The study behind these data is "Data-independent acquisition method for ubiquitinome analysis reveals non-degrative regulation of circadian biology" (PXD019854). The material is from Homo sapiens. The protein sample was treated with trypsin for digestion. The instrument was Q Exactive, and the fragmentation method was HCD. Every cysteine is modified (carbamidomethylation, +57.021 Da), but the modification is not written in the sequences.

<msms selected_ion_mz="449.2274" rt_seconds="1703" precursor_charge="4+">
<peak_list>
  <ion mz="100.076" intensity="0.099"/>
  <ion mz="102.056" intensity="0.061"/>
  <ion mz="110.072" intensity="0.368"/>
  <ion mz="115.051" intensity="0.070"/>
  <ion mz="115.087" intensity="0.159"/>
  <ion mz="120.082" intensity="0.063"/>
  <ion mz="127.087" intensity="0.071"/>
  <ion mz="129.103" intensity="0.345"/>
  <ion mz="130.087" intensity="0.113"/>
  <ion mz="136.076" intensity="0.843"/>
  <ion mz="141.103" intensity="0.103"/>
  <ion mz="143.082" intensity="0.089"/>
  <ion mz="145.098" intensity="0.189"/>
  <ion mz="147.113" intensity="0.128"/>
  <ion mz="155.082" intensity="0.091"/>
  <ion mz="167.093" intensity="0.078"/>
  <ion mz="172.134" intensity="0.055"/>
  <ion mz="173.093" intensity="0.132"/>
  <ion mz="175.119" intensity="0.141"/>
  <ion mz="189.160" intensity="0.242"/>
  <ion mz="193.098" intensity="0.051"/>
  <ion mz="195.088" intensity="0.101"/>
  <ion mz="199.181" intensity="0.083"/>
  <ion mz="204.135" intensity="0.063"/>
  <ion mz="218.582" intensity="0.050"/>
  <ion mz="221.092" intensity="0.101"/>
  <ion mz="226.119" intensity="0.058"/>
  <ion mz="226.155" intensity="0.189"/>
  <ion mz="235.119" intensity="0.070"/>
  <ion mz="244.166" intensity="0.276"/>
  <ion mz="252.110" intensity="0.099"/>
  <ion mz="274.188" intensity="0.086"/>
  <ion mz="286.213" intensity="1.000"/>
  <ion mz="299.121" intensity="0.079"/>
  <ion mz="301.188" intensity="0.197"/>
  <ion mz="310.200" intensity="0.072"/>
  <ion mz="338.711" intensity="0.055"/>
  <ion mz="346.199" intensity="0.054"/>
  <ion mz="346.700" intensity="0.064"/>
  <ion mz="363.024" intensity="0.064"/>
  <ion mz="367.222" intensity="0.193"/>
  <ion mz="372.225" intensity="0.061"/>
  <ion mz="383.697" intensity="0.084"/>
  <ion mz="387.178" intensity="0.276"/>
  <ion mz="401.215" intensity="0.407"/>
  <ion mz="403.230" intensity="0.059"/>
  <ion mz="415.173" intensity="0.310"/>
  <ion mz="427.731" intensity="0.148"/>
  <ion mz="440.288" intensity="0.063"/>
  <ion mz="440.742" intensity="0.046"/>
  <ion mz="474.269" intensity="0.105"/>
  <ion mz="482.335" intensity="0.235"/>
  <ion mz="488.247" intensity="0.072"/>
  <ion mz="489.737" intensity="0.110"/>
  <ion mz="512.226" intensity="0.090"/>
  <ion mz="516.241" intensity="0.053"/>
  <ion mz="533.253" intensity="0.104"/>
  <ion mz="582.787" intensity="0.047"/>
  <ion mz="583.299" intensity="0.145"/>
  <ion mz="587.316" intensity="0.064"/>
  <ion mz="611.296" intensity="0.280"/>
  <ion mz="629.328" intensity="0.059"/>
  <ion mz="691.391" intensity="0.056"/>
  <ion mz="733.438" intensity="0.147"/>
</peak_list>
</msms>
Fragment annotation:
y1: 175.119
y3: 401.215
y4: 516.241
y5: 629.328
y6(2+): 383.697
y8(2+): 489.737
y9(2+): 533.253
y10(2+): 582.787
b2: 173.093
b2-H2O: 155.082
b3-H2O: 226.119
a2: 145.098
imm E: 102.056
imm H: 110.072
Possible sequences:
- ATASGK(+114.04)VSPDHLDPER	almost certain
Modified residues: a diglycine remnant of ubiquitin on K6
Explained intensity: 20%
Bonds covered: 9 of 15
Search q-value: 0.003
Organism: Homo sapiens